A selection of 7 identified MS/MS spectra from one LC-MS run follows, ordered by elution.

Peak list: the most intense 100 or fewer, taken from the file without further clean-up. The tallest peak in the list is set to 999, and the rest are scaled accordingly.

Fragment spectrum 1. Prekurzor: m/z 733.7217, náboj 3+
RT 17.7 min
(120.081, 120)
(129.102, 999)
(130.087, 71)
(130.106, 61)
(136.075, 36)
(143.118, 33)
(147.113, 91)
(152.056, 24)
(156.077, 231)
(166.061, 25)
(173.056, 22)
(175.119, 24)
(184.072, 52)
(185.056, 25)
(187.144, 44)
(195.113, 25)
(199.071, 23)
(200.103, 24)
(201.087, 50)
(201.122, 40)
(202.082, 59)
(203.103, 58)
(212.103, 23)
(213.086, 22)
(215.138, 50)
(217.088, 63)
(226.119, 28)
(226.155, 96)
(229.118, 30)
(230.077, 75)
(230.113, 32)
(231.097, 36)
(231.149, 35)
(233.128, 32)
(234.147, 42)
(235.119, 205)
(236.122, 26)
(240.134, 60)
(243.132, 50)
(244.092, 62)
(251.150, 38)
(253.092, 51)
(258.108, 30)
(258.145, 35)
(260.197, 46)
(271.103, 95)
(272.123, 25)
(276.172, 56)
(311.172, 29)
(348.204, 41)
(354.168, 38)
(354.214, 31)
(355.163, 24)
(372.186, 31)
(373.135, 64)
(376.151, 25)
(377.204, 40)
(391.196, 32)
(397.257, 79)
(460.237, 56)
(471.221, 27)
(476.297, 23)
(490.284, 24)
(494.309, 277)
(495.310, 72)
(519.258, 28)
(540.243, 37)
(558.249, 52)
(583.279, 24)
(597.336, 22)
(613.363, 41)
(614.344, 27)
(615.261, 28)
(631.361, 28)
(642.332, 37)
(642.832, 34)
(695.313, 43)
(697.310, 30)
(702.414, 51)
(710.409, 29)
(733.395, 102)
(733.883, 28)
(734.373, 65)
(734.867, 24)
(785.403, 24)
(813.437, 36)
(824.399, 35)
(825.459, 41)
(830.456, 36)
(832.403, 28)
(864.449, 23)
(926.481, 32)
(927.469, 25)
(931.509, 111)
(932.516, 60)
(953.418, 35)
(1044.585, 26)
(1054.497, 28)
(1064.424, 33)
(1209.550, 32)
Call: NDPKQKDIDTLTQAHPHLK (99%)
Molecular formula: C95H155N29O31
Calculated monoisotopic mass: 2198.1444 Da
Assigned peaks:
129.102 y1-H2O
130.087 y1-NH3
130.106 y1-H2O M+1
147.113 y1
202.082 a2
230.077 b2
260.197 y2
348.204 int. PHL
354.214 int. PKQ
372.186 int. QKD
397.257 y3
476.297 y4-H2O
494.309 y4
495.310 y4 M+1
519.258 b9-NH3²⁺
583.279 b5
597.336 int. PKQKD
614.344 y5-NH3
631.361 y5
702.414 y6
813.437 y7-NH3
830.456 y7
864.449 y15-NH3²⁺
931.509 y8
932.516 y8 M+1
1044.585 y9
1054.497 b9

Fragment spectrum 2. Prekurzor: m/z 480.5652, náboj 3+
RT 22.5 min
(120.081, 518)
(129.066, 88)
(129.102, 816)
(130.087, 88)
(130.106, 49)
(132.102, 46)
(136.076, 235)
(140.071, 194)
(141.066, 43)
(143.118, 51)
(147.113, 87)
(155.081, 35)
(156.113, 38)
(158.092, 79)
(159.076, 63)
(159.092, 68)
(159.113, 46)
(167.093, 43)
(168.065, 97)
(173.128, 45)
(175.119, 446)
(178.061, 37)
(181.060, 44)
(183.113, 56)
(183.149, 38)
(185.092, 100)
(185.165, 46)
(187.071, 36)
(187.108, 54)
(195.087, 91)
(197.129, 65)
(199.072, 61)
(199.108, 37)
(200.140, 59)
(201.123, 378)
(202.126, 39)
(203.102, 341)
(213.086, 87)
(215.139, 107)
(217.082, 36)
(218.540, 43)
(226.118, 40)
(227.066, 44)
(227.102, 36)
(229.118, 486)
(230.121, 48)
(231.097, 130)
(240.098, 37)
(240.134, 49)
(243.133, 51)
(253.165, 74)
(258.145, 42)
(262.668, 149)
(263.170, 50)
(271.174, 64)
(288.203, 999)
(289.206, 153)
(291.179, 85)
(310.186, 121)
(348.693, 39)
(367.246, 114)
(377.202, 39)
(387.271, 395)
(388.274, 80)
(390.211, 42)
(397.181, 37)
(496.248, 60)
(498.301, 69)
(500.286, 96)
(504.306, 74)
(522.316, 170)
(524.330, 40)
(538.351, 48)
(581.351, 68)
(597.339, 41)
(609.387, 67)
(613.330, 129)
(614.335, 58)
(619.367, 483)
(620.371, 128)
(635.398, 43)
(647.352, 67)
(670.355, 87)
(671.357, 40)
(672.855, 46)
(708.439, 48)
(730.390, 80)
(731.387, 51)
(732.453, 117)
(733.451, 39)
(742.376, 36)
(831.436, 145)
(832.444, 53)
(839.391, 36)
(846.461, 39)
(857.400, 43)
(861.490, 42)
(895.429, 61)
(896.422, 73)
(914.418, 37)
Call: TEDAKTM[Oxidation]FPDIR (95%)
Molecular formula: C61H98N16O22S
Calculated monoisotopic mass: 1438.6762 Da
Protein match: Peroxiredoxin-6 (AA0117_g2422, A0A177E5N4)
Assigned peaks:
120.081 immonium F
158.092 y1-NH3
175.119 y1
203.102 a2
213.086 b2-H2O
231.097 b2
271.174 y2-NH3
288.203 y2
289.206 y2 M+1
397.181 b7²⁺
500.286 y4
647.352 y5
730.390 y6-CH4SO
731.387 y6-CH4SO M+1
831.436 y7-CH4SO
832.444 y7-CH4SO M+1
895.429 y7

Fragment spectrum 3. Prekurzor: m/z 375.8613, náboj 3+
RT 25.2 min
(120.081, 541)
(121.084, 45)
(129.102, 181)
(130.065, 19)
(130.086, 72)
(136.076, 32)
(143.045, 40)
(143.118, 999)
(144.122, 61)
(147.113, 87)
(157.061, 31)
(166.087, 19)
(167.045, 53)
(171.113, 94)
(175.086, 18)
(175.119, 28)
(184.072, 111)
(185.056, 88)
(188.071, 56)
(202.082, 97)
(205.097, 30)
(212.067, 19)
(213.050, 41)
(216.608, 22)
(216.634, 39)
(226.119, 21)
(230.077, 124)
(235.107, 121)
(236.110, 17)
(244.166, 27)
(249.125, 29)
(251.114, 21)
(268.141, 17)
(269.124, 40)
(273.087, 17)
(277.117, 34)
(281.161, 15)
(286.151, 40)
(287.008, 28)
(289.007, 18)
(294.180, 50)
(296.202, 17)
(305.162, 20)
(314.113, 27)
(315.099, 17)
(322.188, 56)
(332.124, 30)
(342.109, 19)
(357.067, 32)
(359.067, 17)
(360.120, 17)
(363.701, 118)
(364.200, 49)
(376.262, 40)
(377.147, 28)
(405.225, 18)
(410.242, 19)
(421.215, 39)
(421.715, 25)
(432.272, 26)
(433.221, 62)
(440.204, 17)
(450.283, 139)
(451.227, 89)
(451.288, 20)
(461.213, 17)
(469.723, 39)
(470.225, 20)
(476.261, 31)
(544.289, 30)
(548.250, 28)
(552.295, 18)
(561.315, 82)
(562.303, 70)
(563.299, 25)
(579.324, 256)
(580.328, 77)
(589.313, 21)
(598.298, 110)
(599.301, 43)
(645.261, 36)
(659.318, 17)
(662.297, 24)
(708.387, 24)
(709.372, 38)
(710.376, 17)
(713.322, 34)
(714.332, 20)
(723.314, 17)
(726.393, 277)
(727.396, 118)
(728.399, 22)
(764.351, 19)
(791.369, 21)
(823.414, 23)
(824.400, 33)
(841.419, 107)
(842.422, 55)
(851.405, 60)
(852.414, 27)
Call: GLNDFERFK (99%)
Molecular formula: C51H76N14O15
Calculated monoisotopic mass: 1124.5615 Da
Assigned peaks:
120.081 immonium F
121.084 immonium F M+1
129.102 y1-H2O
130.086 y1-NH3
143.118 a2
144.122 a2 M+1
147.113 y1
171.113 b2
202.082 int. ND-CO
230.077 int. ND
249.125 int. FE-CO
268.141 int. ER-H2O
277.117 int. FE
281.161 y4-H2O²⁺
286.151 int. ER
294.180 y2
363.701 y5²⁺
364.200 y5²⁺ M+1
377.147 int. NDF
421.215 y6²⁺
421.715 y6²⁺ M+1
432.272 y3-H2O
433.221 int. FER
450.283 y3
451.288 y3 M+1
469.723 y7-NH3²⁺
470.225 y7-NH3²⁺ M+1
548.250 int. DFER
561.315 y4-H2O
562.303 y4-NH3
579.324 y4
580.328 y4 M+1
708.387 y5-H2O
709.372 y5-NH3
710.376 y5-NH3 M+1
726.393 y5
727.396 y5 M+1
728.399 y5 M+2
823.414 y6-H2O
824.400 y6-NH3
841.419 y6
842.422 y6 M+1

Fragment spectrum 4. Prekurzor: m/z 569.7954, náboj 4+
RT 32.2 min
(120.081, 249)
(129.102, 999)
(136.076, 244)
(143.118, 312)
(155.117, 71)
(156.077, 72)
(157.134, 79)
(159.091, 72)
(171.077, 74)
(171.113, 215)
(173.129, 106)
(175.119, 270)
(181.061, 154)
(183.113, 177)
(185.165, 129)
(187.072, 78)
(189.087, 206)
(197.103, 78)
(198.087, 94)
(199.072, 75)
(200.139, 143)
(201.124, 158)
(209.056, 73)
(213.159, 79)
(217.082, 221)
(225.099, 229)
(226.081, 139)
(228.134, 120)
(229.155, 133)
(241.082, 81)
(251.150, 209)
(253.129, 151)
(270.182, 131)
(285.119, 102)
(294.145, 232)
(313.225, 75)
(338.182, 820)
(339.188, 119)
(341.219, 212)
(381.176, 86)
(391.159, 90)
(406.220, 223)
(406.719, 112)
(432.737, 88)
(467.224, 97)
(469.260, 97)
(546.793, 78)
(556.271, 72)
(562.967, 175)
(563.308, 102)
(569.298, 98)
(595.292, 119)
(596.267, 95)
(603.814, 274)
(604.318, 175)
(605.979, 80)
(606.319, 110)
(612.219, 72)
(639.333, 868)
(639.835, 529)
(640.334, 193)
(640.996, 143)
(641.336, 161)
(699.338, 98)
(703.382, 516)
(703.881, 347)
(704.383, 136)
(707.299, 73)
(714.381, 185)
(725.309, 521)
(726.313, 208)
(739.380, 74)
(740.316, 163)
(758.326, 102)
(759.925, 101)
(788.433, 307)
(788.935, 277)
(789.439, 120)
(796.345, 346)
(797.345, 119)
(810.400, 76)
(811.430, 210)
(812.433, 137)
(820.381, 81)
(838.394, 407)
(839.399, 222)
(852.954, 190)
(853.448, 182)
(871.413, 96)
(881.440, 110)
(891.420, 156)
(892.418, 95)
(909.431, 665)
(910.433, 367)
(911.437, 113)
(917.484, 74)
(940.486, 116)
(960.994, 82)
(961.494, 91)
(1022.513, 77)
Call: QNLSEEGLKANVERLQEYR (99%)
Molecular formula: C96H158N30O34
Calculated monoisotopic mass: 2275.1557 Da
Assigned peaks:
136.076 immonium Y
175.119 y1
225.099 b2-H2O
226.081 b2-NH3
313.225 int. LKA
338.182 y2
339.188 y2 M+1
432.737 y6²⁺
467.224 y3
469.260 y11³⁺
546.793 y8²⁺
603.814 y9²⁺
604.318 y9²⁺ M+1
639.333 y10²⁺
639.835 y10²⁺ M+1
640.334 y10²⁺ M+2
640.996 y16³⁺
641.336 y16³⁺ M+1
703.382 y11²⁺
703.881 y11²⁺ M+1
704.383 y11²⁺ M+2
740.316 b7-H2O
758.326 b7
759.925 y12²⁺
788.433 y13²⁺
788.935 y13²⁺ M+1
789.439 y13²⁺ M+2
852.954 y14²⁺
853.448 y14²⁺ M+1
871.413 b8
917.484 y15²⁺
960.994 y16²⁺
961.494 y16²⁺ M+1

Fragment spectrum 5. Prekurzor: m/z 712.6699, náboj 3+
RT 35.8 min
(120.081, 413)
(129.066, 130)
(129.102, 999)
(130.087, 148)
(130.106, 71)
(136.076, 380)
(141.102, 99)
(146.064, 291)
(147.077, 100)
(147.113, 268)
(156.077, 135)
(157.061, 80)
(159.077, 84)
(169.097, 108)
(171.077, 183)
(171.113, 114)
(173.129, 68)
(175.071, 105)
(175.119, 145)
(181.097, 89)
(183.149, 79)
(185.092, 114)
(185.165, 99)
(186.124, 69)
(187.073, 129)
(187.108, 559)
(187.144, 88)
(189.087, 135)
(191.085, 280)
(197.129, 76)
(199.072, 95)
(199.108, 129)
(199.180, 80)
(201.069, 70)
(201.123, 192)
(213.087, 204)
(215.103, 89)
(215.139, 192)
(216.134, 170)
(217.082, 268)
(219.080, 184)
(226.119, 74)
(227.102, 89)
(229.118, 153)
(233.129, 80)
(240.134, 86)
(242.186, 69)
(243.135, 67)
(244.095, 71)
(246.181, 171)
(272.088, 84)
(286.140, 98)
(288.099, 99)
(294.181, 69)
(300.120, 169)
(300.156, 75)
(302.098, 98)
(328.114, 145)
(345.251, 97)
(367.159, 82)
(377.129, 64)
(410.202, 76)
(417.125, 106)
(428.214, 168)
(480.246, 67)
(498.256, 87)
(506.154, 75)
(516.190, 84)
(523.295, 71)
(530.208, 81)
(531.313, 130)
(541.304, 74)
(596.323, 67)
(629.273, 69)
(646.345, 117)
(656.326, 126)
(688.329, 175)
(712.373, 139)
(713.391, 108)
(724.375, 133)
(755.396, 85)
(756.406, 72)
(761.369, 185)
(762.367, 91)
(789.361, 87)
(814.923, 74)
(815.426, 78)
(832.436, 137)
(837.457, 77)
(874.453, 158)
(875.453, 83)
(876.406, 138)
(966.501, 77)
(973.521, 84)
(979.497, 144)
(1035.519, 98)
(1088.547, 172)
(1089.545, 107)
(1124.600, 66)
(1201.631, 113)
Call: MSSSDPDSKIDVLDDADVVK (99%)
Molecular formula: C88H146N22O37S
Calculated monoisotopic mass: 2134.9940 Da
Protein match: Tyrosine--tRNA ligase (AA0117_g8233, A0A177D6F3)
Assigned peaks:
129.102 y1-H2O
130.087 y1-NH3
130.106 y1-H2O M+1
147.113 y1
173.129 y3²⁺
191.085 a2
201.069 b2-H2O
219.080 b2
246.181 y2
288.099 b3-H2O
345.251 y3
531.313 y5
646.345 y6
688.329 b13²⁺
761.369 y7
762.367 y7 M+1
814.923 y15²⁺
815.426 y15²⁺ M+1
874.453 y8
875.453 y8 M+1
973.521 y9
1088.547 y10
1089.545 y10 M+1
1201.631 y11

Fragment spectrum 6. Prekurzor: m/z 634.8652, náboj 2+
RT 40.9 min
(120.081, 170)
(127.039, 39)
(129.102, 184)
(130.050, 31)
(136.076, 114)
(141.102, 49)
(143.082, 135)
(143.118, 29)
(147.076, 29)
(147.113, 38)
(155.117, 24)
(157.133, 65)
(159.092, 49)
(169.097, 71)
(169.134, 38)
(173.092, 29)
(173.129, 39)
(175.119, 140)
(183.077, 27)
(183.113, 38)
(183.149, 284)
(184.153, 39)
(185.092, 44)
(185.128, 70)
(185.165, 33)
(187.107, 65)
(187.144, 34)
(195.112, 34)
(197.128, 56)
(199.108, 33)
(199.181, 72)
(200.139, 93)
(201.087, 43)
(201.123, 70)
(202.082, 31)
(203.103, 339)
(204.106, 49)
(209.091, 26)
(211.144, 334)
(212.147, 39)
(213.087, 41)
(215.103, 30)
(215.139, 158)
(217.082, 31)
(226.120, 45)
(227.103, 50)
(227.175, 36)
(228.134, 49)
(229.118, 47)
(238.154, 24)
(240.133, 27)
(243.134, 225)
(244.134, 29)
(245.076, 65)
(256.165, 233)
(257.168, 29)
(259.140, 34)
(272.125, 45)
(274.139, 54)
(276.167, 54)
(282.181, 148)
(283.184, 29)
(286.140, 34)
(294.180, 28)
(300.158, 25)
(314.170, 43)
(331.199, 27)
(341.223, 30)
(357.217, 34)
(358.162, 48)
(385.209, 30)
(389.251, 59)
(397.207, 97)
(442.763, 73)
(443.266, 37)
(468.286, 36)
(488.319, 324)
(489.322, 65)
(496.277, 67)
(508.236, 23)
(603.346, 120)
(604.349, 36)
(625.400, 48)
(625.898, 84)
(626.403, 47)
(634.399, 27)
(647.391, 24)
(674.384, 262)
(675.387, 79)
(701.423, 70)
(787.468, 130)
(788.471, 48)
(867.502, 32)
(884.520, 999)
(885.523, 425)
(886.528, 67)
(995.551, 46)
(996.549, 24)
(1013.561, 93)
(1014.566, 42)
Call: AALEPLADVITR (99%)
Molecular formula: C56H97N15O18
Calculated monoisotopic mass: 1267.7136 Da
Assigned peaks:
143.082 b2
175.119 y1
238.154 b3-H2O
256.165 b3
257.168 b3 M+1
259.140 y2-NH3
276.167 y2
282.181 int. PLA
283.184 int. PLA M+1
286.140 int. ADV
300.158 int. LAD
314.170 int. ALE
385.209 b4
389.251 y3
397.207 int. PLAD
442.763 y8²⁺
443.266 y8²⁺ M+1
488.319 y4
489.322 y4 M+1
496.277 int. PLADV
603.346 y5
604.349 y5 M+1
674.384 y6
675.387 y6 M+1
787.468 y7
788.471 y7 M+1
867.502 y8-NH3
884.520 y8
885.523 y8 M+1
886.528 y8 M+2
995.551 y9-H2O
996.549 y9-H2O M+1
1013.561 y9
1014.566 y9 M+1

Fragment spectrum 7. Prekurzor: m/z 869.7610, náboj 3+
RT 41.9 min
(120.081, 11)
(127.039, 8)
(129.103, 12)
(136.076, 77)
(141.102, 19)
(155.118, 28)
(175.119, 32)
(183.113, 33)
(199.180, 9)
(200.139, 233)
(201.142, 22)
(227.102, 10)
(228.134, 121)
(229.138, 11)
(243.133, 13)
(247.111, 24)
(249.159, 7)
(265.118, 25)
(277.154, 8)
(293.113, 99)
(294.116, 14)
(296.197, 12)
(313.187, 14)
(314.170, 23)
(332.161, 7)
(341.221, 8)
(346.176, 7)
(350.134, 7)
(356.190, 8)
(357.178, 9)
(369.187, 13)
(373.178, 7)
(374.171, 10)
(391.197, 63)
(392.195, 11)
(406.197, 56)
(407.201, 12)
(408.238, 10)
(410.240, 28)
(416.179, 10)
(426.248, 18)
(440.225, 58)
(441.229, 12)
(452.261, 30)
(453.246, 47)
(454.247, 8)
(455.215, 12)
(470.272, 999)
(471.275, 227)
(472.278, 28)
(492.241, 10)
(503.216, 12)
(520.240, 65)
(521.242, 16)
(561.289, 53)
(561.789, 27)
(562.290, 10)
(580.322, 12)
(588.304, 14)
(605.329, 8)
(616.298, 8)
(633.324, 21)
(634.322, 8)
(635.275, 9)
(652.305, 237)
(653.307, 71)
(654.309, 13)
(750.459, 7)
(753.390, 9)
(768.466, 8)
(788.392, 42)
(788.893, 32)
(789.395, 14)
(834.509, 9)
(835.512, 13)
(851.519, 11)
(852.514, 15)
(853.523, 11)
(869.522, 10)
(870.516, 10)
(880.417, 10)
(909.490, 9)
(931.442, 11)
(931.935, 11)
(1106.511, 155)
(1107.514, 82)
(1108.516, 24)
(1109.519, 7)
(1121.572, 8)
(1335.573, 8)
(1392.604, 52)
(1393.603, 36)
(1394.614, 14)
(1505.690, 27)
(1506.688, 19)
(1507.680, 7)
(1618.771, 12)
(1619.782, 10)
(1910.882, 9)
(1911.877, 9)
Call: NIYELLGNDPELDPDRPADPPTR (90%)
Molecular formula: C113H175N31O40
Calculated monoisotopic mass: 2606.2613 Da
Protein match: Hyaluronan/mRNA-binding protein domain-containing protein (AA0117_g3783, A0A177DUY8)
Assigned peaks:
136.076 immonium Y
175.119 y1
200.139 a2
201.142 a2 M+1
227.102 int. PE
228.134 b2
229.138 b2 M+1
243.133 int. EL
249.159 int. IY-CO
265.118 int. YE-CO
277.154 int. IY
293.113 int. YE
294.116 int. YE M+1
356.190 y3-NH3
369.187 int. PDR
374.171 b3-NH3
391.197 b3
406.197 int. IYE
407.201 int. IYE M+1
440.225 int. DRPA
441.229 int. DRPA M+1
452.261 y4-H2O
453.246 y4-NH3
454.247 y4-NH3 M+1
455.215 int. DPEL
470.272 y4
471.275 y4 M+1
472.278 y4 M+2
503.216 b4-NH3
520.240 b4
521.242 b4 M+1
561.289 y10²⁺
561.789 y10²⁺ M+1
562.290 y10²⁺ M+2
605.329 a5
616.298 b5-NH3
633.324 b5
634.322 b5 M+1
652.305 int. PDRPAD
653.307 int. PDRPAD M+1
654.309 int. PDRPAD M+2
753.390 y7
788.392 y14²⁺
788.893 y14²⁺ M+1
789.395 y14²⁺ M+2
909.490 y8
931.442 y17²⁺
1121.572 y10

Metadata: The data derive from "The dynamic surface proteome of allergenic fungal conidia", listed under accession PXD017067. Conditions of this sample: organism: Alternaria alternata; material: resting conidia. enzyme=trypsin. Data acquired on Q Exactive.